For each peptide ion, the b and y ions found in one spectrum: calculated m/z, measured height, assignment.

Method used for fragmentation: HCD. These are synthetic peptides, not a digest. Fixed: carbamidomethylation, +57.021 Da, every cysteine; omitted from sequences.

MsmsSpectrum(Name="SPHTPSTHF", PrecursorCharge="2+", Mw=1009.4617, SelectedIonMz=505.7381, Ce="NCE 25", mass_to_charge=[166.0863, 185.0921, 303.1452, 304.1454, 322.1510, 413.6957, 423.1987, 462.2221, 588.2776, 689.3253, 826.3842], I=[3, 2, 2, 3, 8, 100, 16, 4, 16, 9, 6], ann=["y1", "b2", "y2", "b6^2", "b3", "y7^2", "b4", "y8^2", "y5", "y6", "y7"])

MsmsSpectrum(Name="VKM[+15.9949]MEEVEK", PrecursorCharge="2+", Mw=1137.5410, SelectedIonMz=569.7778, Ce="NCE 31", mass_to_charge=[147.1128, 228.1707, 276.1554, 504.2664, 520.2436, 633.3090, 635.2891, 764.3317, 863.4001, 911.3849, 992.4427, 1039.4799], I=[16, 35, 12, 8, 70, 9, 1, 44, 7, 100, 5, 2], ann=["y1", "b2", "y2", "y4", "y8^2", "y5", "b5", "b6", "b7", "y7", "b8", "y8"])

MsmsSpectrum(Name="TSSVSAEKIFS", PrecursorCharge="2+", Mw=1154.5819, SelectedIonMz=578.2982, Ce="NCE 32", mass_to_charge=[106.0499, 189.0870, 253.1183, 276.1190, 494.2973, 623.3399, 662.2991, 694.3770, 781.4091, 790.3941, 880.4775, 903.4782, 967.5095], I=[15, 59, 59, 30, 23, 25, 10, 31, 100, 16, 22, 53, 42], ann=["y1", "b2", "y2", "b3", "y4", "y5", "b7", "y6", "y7", "b8", "y8", "b9", "y9"])

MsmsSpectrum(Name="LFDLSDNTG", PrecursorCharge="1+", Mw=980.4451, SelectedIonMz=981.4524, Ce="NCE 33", mass_to_charge=[177.0870, 261.1598, 291.1299, 376.1867, 489.2708, 493.1889, 576.3028, 606.2729, 691.3297, 805.3727, 906.4203], I=[1, 16, 2, 100, 4, 2, 3, 2, 4, 2, 2], ann=["y2", "b2", "y3", "b3", "b4", "y5", "b5", "y6", "b6", "b7", "b8"])